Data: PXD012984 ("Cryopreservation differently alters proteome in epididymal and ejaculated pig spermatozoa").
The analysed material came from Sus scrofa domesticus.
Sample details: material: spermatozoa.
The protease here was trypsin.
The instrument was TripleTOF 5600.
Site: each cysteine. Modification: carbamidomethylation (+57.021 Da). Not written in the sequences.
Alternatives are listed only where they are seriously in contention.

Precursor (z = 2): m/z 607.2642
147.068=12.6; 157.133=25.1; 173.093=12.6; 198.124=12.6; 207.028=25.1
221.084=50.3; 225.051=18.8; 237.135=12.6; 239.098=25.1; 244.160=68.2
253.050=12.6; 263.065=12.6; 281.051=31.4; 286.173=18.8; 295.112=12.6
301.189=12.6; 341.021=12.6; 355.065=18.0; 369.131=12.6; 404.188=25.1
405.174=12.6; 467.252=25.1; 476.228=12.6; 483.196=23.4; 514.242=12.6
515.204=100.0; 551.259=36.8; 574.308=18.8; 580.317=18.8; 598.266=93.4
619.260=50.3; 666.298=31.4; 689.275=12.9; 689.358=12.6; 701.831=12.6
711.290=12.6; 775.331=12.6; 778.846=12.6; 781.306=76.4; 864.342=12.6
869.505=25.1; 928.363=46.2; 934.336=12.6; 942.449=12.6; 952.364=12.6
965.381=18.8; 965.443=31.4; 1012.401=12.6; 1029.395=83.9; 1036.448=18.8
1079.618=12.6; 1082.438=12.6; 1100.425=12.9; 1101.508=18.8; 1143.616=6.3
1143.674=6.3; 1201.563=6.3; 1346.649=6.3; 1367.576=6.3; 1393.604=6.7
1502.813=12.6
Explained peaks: 515.204: y8++ | 598.266: precursor-H2O++ | 1029.395: y8+ | 781.306: y6+ | 244.160: y2+ | 928.363: y7+ | 551.259: y4+ | 666.298: y5+ | 157.133: a2+ | 404.188: y3+ | 286.173: b3+ | 1100.425: y9+ | 952.364: b8-H2O+ | 1082.438: y9-H2O+
Rank 1: LATM[Oxidation]DDFCPK
Match confidence: 99%
Also possible: nothing close
Elemental formula: C51H80N12O18S2
Calculated monoisotopic mass: 1212.5155 Da
Bond coverage: 8 of 9
Precursor neutral mass: 1212.514 Da
Order not shown by the fragments: P9-K10